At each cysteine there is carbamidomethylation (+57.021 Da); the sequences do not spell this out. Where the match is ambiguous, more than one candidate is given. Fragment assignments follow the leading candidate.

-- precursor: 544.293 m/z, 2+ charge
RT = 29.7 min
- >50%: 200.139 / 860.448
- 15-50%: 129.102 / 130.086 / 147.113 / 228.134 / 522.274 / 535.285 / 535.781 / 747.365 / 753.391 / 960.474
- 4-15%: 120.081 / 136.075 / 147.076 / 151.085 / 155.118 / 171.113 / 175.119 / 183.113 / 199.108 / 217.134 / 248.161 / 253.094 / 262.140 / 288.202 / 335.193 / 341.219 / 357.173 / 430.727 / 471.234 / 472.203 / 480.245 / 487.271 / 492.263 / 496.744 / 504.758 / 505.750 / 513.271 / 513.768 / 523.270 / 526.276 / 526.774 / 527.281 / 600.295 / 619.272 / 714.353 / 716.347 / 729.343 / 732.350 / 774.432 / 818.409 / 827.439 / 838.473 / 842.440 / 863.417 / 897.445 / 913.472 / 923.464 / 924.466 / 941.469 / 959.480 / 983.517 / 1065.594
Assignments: a2+ at 200.139 | y7+ at 860.448 | y1-H2O+ at 129.102 | y6+ at 747.365 | b2+ at 228.134 | precursor-NH3++ at 535.781 | y1+ at 147.113 | precursor-H2O++ at 535.285 | y1-NH3+ at 130.086 | b6+ at 753.391 | b3+ at 341.219 | F immonium at 120.081 | y8++ at 487.271 | y3+ at 335.193 | y7-H2O+ at 842.440 | a8+ at 913.472 | y5+ at 600.295 | b8+ at 941.469 | b8++ at 471.234 | y2+ at 248.161 | b8-H2O+ iso1 at 924.466 | y7++ at 430.727 | y4+ at 472.203 | b8-H2O+ at 923.464
Candidate: NLLFKDSTK and a sodium ion in place of a proton (+21.982 Da), position not fixed by the fragments (90%)

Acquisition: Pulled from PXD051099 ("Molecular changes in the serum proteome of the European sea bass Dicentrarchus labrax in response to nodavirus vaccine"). The analysed material came from Dicentrarchus labrax. Sample conditions: material: blood serum. enzyme=trypsin. Recorded on Orbitrap Exploris 480.